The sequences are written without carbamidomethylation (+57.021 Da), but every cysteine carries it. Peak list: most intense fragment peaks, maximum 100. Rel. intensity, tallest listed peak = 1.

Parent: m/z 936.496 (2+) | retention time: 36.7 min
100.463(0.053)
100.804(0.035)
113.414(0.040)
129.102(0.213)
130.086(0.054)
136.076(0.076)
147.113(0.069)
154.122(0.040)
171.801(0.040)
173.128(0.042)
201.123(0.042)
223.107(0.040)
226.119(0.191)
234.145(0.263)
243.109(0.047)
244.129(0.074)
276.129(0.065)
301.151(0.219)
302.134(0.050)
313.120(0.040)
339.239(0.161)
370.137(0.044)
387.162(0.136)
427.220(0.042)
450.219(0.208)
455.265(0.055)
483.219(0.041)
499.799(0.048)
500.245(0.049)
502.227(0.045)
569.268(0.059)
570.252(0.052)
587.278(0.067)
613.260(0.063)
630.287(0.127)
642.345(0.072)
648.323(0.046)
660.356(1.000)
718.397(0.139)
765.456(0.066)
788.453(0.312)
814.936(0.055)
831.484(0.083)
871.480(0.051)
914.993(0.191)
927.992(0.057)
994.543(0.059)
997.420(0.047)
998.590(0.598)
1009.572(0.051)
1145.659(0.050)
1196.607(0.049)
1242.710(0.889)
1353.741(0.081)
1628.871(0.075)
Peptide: [Carbamyl]-SIGSNQPFPIKPLSESK (fairly high)
PTMs: carbamylation on the N-terminus
Molecular formula: C83H134N22O27
Monoisotopic mass: 1870.9789 Da
Intensity explained: 78%
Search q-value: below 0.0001
Organism: Mus musculus
Neutral mass: 1870.977 Da
Order not shown by the fragments: S4-N5, P9-I10, P12-L13, S14-E15
Assigned peaks:
660.356	y6
1242.710	y11
998.590	y9
788.453	y7
234.145	y2
301.151	b3
129.102	y1-18
450.219	y4
226.119	b2-18
339.239	PIK internal
387.162	GSNQ internal
630.287	b6
1353.741	y12-17
1628.871	y15
244.129	b2
642.345	y6-18
147.113	y1
613.260	b6-17
927.992	parent-17^2+
814.936	y15^2+
455.265	PFPI internal
130.086	y1-17
871.480	y16^2+
1145.659	y10
499.799	y9^2+
243.109	NQ internal
502.227	b5
201.123	LS internal
173.128	LS-28 internal
427.220	PLSE internal

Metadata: The sample was taken from Mus musculus. Recorded for this sample: strain: NIH3T3; material: cell lysate; extract: biotinylated 20(S)-hydroxycholesterol probe pulldown. Enzyme: trypsin. Frag. method: HCD.